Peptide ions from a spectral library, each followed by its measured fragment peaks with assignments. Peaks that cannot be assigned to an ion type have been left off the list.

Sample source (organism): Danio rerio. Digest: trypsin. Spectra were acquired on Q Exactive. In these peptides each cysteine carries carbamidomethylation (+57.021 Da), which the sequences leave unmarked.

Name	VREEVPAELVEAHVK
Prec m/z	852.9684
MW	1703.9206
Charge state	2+
# mass/charge|RelativeIntensity|Ion
129.102|19|y1-H2O
130.086|8|y1-NH3
147.112|15|y1
181.108|7|internal-AH-CO
209.103|8|internal-AH
209.138|6|internal-HV-CO
215.139|8|internal-EL-CO
237.134|17|internal-HV
239.150|9|b2-NH3
243.133|8|internal-EL
246.180|15|y2
300.155|7|internal-VEA
308.170|7|internal-AHV
338.144|5|internal-EAH
383.238|23|y3
437.212|6|internal-VEAH
454.275|20|y4
455.731|9|b8²⁺
512.276|22|b9²⁺
514.260|13|b4
561.810|16|b10²⁺
583.315|10|y5
613.329|18|b5
626.330|20|b11²⁺
661.848|6|b12²⁺
716.379|36|y13-H2O²⁺
730.378|52|b13²⁺
779.913|30|b14²⁺
843.960|12|precursor-H2O²⁺
910.460|23|b8
1023.546|22|b9
1092.607|16|y10
1094.614|8|a10
1122.617|15|b10
1223.662|8|a11
1251.655|44|b11
1294.694|14|a12
1322.690|100|b12
1459.757|11|b13
Assignment confidence: 99%

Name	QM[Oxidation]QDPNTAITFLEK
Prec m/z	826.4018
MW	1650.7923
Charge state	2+
# mass/charge|RelativeIntensity|Ion
120.081|19|imm F
129.102|100|y1-H2O
130.086|13|y1-NH3
147.112|23|y1
212.102|15|b2-CH4SO
258.143|7|y2-H2O
259.072|16|b2-NH3
276.101|11|b2
276.154|9|y2
295.139|5|internal-PNT-H2O
313.150|6|internal-PNT
387.132|7|b3-NH3
389.239|9|y3
501.174|16|b4-H2O
502.158|10|b4-NH3
536.307|11|y4
567.314|5|y10²⁺
637.355|19|y5
750.440|8|y6
817.395|16|precursor-H2O²⁺
821.478|8|y7
922.518|8|y8
1116.582|5|y10-NH3
1133.619|43|y10
1248.630|9|y11
Assignment confidence: 99%